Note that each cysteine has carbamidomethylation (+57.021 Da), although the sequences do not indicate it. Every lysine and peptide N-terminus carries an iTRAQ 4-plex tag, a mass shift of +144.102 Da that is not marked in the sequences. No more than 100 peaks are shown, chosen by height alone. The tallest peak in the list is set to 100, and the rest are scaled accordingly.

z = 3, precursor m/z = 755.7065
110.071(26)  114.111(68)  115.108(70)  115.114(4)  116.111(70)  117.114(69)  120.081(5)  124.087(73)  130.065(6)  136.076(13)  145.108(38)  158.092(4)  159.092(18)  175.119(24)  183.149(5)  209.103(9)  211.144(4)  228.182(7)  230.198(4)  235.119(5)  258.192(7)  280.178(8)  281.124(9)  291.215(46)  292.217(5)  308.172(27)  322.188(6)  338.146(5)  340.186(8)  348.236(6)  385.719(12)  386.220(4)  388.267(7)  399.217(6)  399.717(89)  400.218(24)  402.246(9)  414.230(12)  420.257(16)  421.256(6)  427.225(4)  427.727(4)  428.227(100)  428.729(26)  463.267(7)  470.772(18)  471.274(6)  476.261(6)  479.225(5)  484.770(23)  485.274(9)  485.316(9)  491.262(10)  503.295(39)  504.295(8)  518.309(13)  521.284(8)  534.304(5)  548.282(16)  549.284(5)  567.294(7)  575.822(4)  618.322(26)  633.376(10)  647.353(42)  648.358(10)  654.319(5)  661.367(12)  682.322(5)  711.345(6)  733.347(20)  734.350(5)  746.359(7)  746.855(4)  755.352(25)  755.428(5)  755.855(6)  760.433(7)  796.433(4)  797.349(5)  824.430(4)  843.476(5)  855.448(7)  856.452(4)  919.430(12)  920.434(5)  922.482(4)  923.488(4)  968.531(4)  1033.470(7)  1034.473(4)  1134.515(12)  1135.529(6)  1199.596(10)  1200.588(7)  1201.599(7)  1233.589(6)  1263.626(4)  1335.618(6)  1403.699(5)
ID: YPIEHGIITNWDDM[Oxidation]EK, 0.99
PTMs: oxidation on M14; Molecular formula: C96[13C]6H153N23[15N]2O31S; Share of listed intensity explained: 49%; Bond coverage: 9 of 15; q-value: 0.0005; Order taken from the database: P2-I3, H5-I8, T9-W11
Assignments: y1 = 291.22 | y2 = 420.26 | y3 = 567.29 | y4 = 682.32 | y5 = 797.35 | b1 = 308.17 | b3 = 518.31 | b4 = 647.35 | b8²⁺ = 534.30 | y2-H2O = 402.25 | y3-CH4SO = 503.30 | y3-H2O = 549.28 | y4-CH4SO = 618.32 | y5-CH4SO = 733.35 | y6-CH4SO = 919.43 | y7-CH4SO = 1033.47 | y8-CH4SO = 1134.52 | b9-H2O²⁺ = 575.82 | a1 = 280.18 | internal-PIE = 340.19 | internal-HGII = 421.26 | immonium H = 110.07 | immonium Y = 136.08 | immonium W = 159.09 | intact tag = 145.11 | tag reporter = 114.11 | tag reporter = 115.11 | tag reporter = 115.11 | tag reporter = 116.11 | tag reporter = 117.11 | y1 M+1 = 292.22 | y3-CH4SO M+1 = 504.30 | b4 M+1 = 648.36 | y5-CH4SO M+1 = 734.35 | y6-CH4SO M+1 = 920.43 | y7-CH4SO M+1 = 1034.47

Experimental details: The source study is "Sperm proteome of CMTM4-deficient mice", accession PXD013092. The origin of the sample is Mus musculus. Sample details: material: sperm; itraq mix: Cmtm4 knockout and wild type. Protease: trypsin. Instrument: Q Exactive.